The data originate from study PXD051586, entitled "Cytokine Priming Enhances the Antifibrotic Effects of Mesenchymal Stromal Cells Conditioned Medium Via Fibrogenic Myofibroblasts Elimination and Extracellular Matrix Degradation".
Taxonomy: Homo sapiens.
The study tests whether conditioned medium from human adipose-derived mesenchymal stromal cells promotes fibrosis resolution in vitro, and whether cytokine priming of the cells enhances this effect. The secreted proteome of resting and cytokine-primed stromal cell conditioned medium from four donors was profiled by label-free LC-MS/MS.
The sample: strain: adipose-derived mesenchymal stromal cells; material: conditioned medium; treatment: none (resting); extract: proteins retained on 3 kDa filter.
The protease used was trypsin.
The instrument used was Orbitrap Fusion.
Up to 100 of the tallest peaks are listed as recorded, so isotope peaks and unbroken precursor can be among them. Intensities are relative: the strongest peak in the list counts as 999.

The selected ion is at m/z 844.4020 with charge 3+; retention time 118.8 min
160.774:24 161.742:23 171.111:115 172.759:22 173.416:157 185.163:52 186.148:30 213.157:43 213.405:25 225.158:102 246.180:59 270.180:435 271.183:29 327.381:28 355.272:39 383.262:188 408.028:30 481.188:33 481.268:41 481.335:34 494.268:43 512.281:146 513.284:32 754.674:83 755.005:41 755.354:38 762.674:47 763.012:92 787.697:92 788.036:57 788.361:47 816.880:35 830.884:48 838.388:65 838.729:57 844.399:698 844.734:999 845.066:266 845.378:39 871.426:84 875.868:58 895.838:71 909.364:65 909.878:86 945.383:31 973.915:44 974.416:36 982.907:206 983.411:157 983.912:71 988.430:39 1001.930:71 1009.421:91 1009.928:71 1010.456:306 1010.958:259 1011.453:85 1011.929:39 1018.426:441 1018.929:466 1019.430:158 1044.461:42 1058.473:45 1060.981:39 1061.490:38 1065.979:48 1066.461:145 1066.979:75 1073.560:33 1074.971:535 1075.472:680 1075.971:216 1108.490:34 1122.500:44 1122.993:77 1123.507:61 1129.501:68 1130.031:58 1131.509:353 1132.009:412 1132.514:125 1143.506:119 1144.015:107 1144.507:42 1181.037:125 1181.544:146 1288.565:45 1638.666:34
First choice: none found